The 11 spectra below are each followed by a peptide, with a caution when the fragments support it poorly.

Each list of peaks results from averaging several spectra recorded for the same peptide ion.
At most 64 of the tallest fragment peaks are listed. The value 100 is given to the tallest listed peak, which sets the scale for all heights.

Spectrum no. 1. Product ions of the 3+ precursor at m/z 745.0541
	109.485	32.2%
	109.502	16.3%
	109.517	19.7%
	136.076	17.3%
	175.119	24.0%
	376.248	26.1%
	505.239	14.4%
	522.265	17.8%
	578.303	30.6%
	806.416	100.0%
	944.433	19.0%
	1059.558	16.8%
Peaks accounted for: y1 175.119, y4 522.265, y8 944.433, b1 376.248, b3 578.303, b5 806.416, y4-NH3 505.239, b8-H2O 1059.558, imm. Y 136.076
Peptide: (+304.21)-ASDLDIASVLGMSFPSYR 0.90

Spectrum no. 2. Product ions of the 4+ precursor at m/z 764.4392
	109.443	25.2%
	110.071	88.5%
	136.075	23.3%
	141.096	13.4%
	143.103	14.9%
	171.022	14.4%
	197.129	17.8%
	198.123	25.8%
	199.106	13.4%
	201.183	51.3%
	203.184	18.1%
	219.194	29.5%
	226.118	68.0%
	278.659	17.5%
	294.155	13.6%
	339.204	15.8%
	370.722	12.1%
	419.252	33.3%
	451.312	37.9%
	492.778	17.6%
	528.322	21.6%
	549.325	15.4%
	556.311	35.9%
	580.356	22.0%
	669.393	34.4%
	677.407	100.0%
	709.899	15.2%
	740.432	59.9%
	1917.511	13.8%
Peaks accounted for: y1 451.312, y2 580.356, y3 677.407, y3 2+ 339.204, b1 419.252, b2 556.311, b2 2+ 278.659, b3 669.393, b4 740.432, b4 2+ 370.722, b6 2+ 492.778, b7 2+ 549.325, b10 2+ 709.899, a2 528.322, internal PV 197.129, internal PQ-CO 198.123, internal PT 199.106, internal PQ 226.118, imm. H 110.071
Peptide: (+304.21)-NHLAPFLPSHPVIPTGGIPQPEK(+304.21) 0.90

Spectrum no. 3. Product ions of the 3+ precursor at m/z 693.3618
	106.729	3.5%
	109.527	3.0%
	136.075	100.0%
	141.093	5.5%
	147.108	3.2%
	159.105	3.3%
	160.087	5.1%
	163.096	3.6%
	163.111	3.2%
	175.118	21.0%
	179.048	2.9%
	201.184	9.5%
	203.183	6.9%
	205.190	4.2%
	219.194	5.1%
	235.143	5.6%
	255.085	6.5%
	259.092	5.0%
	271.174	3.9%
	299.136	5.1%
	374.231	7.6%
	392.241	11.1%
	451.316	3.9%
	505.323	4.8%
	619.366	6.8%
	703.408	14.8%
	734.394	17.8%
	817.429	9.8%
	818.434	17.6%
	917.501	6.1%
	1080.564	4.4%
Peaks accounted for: y1 175.118, y6 703.408, y7 818.434, y8 917.501, y9 1080.564, b1 392.241, b2 505.323, b3 619.366, b4 734.394, y2-NH3 271.174, b5-H2O 817.429, imm. Y 136.075
Peptide: (+304.21)-SLNDTYYVDSQTVLR 0.99

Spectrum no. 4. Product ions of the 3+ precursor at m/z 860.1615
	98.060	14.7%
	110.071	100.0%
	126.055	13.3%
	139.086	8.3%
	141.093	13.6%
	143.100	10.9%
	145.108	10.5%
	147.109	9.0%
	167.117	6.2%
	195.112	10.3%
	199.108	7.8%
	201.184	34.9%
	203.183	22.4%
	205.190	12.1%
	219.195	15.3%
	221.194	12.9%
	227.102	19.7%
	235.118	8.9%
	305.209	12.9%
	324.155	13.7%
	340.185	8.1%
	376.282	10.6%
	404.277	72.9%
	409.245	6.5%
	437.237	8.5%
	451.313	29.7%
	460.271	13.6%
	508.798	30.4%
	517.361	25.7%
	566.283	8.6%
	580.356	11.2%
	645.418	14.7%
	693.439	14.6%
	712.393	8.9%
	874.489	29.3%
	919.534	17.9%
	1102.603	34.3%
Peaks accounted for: y1 451.313, y2 580.356, y3 693.439, y5 919.534, y5 2+ 460.271, y6 2+ 508.798, b1 404.277, b2 517.361, b3 645.418, b5 874.489, b7 1102.603, a1 376.282, internal PP-CO 167.117, internal PP 195.112, internal PE-CO 199.108, internal PE 227.102, internal HP 235.118, internal PPE 324.155, internal PEL 340.185, internal PPEL 437.237, internal PPELE 566.283, imm. H 110.071, whole tag 305.209
Peptide: (+304.21)-VLQNDIDLLHPPPELEK(+304.21) 0.99

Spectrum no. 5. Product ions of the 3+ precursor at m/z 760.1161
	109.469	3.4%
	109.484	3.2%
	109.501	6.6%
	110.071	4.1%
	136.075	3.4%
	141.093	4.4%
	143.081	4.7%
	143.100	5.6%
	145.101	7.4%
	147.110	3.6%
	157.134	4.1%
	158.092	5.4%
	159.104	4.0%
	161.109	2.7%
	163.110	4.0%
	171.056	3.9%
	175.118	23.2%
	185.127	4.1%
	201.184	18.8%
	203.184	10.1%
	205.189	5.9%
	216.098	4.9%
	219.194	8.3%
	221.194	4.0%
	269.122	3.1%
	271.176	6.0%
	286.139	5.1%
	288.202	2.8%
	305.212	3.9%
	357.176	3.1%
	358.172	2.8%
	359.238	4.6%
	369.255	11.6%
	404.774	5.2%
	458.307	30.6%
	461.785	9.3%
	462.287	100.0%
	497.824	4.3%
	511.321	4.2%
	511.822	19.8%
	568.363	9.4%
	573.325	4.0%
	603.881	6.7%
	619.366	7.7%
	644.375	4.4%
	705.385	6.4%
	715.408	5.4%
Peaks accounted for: y1 175.118, y2 288.202, y3 359.238, y4 458.307, y5 573.325, y6 644.375, y7 715.408, b1 2+ 369.255, b2 2+ 404.774, b3 2+ 462.287, b4 2+ 511.822, b5 2+ 568.363, b6 2+ 603.881, y1-NH3 158.092, y2-NH3 271.176, internal AA 143.081, internal IA-CO 157.134, internal IA 185.127, internal NT 216.098, internal ADV 286.139, internal AADV 357.176, internal AANT 358.172, whole tag 305.212
Peptide: (+304.21)-K(+304.21)ADVIAAANTAADVALR 0.99

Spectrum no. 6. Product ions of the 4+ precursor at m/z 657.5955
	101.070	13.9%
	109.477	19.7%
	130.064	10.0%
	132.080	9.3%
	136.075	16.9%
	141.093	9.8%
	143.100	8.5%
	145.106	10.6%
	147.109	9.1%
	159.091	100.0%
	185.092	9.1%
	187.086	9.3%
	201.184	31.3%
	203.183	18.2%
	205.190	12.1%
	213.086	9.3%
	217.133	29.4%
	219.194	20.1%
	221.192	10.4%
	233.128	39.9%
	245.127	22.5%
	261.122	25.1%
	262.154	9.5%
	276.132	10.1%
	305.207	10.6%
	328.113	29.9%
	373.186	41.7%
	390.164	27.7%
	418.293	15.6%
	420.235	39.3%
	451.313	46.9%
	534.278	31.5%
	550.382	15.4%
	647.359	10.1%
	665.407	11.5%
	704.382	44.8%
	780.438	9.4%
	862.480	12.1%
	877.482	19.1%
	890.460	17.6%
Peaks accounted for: y1 451.313, y2 550.382, y3 665.407, y4 780.438, y5 877.482, b1 420.235, b2 534.278, b3 647.359, b4 704.382, b5 890.460, internal PD-CO 185.092, internal PD 213.086, internal PF-CO 217.133, internal PY-CO 233.128, internal PF 245.127, internal PY 261.122, internal FQ 276.132, internal PDD 328.113, internal PFQ 373.186, internal PYE 390.164, imm. Q 101.070, imm. Y 136.075, imm. W 159.091, whole tag 305.207
Peptide: (+304.21)-N(+0.98)NLGWPYEPFQVPDDVK(+304.21) 0.90; (+304.21)-NN(+0.98)LGWPYEPFQVPDDVK(+304.21) 0.05

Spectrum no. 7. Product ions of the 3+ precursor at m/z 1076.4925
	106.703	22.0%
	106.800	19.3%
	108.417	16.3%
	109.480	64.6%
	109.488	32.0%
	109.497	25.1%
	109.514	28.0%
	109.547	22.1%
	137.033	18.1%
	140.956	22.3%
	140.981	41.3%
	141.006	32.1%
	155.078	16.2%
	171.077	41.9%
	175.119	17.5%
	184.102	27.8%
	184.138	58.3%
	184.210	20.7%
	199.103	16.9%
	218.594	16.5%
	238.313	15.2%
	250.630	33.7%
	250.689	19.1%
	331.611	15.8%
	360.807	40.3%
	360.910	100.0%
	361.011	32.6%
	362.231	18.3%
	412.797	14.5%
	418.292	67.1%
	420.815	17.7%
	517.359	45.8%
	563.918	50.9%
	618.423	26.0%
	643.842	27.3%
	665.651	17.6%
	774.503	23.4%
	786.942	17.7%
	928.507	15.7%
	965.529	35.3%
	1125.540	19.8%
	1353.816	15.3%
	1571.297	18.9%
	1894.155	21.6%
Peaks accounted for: y1 175.119, b1 418.292, b2 517.359, b3 618.423, b6 965.529, b7 1125.540
Peptide: (+304.21)-IVTSMEC(+57.02)MIGPEGDLTETTEEQC(+57.02)HR 0.90

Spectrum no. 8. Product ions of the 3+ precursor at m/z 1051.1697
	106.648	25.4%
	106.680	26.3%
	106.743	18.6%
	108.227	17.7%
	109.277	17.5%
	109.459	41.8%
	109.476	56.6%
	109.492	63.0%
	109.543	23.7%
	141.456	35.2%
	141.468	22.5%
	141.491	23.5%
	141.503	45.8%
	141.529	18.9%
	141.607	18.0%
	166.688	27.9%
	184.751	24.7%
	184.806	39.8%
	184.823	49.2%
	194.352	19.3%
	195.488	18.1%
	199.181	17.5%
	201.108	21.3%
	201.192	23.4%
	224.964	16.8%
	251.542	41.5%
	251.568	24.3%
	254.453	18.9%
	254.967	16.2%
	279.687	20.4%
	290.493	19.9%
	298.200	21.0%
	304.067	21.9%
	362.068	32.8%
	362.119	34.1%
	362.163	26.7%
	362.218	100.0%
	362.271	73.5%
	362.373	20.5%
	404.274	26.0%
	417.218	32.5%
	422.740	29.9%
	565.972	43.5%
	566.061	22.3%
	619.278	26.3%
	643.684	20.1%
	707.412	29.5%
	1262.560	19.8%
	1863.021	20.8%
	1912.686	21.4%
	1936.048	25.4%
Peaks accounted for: y3 417.218, y5 619.278, b1 404.274, b4 707.412, b5 2+ 422.740
Peptide: (+304.21)-VAMTHPMAVTNC(+57.02)NIDMESLISDQNR 0.60

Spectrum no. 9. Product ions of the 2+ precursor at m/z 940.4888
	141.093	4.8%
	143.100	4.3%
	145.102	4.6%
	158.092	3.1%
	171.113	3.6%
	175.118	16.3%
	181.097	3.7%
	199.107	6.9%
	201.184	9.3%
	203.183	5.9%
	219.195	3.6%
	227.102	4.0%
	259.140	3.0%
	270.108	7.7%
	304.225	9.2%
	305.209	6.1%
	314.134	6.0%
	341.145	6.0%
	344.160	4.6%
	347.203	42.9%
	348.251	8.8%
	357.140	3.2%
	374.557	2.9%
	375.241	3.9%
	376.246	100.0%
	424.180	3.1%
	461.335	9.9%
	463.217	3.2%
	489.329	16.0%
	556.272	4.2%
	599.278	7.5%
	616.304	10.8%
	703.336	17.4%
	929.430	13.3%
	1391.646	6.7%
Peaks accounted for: y1 175.118, y3 347.203, y6 616.304, y7 703.336, y9 929.430, y13 1391.646, b1 376.246, b2 489.329, y1-NH3 158.092, y2-NH3 259.140, y6-NH3 599.278, a1 348.251, a2 461.335, internal PT-CO 171.113, internal PT-H2O 181.097, internal PT 199.107, internal PE 227.102, internal PGD 270.108, internal PES 314.134, internal PGDA 341.145, internal SPGD 357.140, internal PTYT 463.217, whole tag 305.209
Peptide: (+304.21)-ALPTYTPESPGDATR 0.99

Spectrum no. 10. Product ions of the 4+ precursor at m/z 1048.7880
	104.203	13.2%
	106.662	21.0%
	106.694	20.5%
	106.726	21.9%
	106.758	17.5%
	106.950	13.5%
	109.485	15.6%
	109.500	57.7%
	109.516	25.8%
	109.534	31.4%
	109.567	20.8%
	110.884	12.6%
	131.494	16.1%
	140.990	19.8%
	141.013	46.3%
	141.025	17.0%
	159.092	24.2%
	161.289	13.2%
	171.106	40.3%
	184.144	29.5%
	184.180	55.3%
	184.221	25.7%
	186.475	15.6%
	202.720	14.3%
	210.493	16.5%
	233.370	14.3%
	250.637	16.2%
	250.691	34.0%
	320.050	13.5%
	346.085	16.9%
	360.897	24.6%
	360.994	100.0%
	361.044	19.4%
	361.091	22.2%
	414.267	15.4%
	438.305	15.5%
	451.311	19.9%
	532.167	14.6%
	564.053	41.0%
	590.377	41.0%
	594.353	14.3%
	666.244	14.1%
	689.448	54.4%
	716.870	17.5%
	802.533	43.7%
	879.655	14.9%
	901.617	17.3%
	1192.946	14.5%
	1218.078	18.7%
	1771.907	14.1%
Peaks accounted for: y1 451.311, b3 590.377, b4 689.448, b5 802.533, b6 901.617, imm. W 159.092
Peptide: (+304.21)-TIAVIVLDGWGESAPDQYNC(+57.02)IHNAPTPAMDSLK(+304.21) 0.60

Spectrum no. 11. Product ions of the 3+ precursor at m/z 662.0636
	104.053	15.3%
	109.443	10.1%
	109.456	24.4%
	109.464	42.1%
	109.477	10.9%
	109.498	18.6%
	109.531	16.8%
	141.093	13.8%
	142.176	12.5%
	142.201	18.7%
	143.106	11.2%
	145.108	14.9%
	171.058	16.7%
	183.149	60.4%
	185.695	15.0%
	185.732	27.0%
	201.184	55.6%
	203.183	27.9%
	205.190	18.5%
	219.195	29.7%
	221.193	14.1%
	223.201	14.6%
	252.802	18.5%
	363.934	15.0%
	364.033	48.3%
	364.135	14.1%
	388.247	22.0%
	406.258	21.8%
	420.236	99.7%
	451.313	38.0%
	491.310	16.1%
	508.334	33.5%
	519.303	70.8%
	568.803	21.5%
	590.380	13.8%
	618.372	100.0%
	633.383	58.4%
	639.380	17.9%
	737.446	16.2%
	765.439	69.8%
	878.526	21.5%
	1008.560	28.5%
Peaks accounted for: y1 451.313, y2 508.334, y3 639.380, b1 420.236, b2 519.303, b3 618.372, b4 765.439, b5 878.526, a2 491.310, a3 590.380, a4 737.446, imm. M 104.053
Peptide: (+304.21)-DVVFLPISGLMGK(+304.21) 0.99

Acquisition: Sample source (organism): Arabidopsis thaliana. For these spectra the fragmentation method was HCD.